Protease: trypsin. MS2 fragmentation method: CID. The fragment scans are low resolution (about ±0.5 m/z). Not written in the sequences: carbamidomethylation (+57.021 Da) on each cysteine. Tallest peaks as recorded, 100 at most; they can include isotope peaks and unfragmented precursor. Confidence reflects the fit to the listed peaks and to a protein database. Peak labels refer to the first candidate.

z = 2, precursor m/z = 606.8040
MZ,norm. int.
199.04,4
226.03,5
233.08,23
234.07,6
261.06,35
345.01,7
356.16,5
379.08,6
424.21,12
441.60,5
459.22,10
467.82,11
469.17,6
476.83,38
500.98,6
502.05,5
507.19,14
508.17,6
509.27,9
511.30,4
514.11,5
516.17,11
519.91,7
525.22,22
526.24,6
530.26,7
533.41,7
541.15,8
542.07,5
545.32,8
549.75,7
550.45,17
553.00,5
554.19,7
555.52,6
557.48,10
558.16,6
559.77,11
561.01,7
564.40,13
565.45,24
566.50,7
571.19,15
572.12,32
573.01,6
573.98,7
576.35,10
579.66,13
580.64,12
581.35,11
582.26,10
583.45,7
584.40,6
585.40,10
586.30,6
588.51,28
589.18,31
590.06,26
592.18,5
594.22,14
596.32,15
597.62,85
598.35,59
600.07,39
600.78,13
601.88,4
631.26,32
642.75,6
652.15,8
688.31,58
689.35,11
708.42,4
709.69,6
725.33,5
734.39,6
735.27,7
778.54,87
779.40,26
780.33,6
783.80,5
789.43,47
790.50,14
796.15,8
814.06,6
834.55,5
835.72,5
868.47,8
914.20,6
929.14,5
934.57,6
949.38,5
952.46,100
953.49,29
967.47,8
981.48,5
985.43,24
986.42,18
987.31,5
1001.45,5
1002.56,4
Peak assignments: 459.22 [y4]; 516.17 [y5]; 631.26 [y6]; 688.31 [y7]; 789.43 [y8]; 952.46 [y9]; 476.83 [y9^2+]; 550.45 [y10^2+]; 261.06 [b2]; 424.21 [b3]; 525.22 [b4]; 868.47 [b8]; 967.47 [b9]; 507.19 [b4-18]; 949.38 [b9-18]; 233.08 [a2]; 597.62 [prec-18^2+]; 508.17 [b4-18 13C]; 526.24 [b4 13C]; 689.35 [y7 13C]; 790.50 [y8 13C]; 953.49 [y9 13C]
Interpretation: IFYTGN(+0.98)GNVAR, fairly confident, 95%
Modifications: deamidation on N6
Theoretical neutral mass: 1211.5935 Da
Intensity explained: 40%
Bonds covered: 9 of 10
Order taken from the database: A10-R11